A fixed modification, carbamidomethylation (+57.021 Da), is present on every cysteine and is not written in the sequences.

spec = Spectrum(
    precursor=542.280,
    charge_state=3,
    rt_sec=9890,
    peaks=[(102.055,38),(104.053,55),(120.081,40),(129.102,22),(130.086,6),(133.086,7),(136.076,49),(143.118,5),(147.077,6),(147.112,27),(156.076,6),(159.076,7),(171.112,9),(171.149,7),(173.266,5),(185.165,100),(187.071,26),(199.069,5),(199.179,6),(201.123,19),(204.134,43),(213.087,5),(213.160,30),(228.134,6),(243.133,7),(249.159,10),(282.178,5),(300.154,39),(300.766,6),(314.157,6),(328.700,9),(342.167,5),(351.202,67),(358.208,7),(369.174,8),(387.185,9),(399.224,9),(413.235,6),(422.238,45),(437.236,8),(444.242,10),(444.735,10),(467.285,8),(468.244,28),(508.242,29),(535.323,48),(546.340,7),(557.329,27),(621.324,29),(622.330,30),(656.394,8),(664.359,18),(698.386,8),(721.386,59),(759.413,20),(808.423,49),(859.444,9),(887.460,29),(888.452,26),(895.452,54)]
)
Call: VLGELSMSSGELAFGK
Est. probability: 99%
Modifications: none
Calculated monoisotopic mass: 1623.8178 Da
Share of listed intensity explained: 65%
Bonds covered: 11 of 15
From protein: Unconventional myosin-Ia (MYO1A, Q9UBC5)
Location: 660-675
Neutral mass: 1623.818 Da
Stretches of unproven order: V1-L2, G3-E4, L5-M7
Annotated peaks:
E immonium	102.055
M immonium	104.053
F immonium	120.081
y1-H2O	129.102
y1-NH3	130.086
int(LG-CO)	143.118
y1	147.112
int(GE-CO)	159.076
int(LG)	171.112
a2	185.165
int(GE)	187.071
int(LS)	201.123
y2	204.134
b2	213.160
int(EL)	243.133
int(LGE)	300.154
y3	351.202
int(GELS)	387.185
b4	399.224
y4	422.238
y5	535.323
y6	664.359
y7	721.386
y8	808.423
y9	895.452

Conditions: Species: Homo sapiens. Recorded for this sample: material: colorectal tissue, microdissected cells (FFPE); clinical group: normal mucosa. Peptides were generated by digestion with trypsin. The fragmentation method was HCD.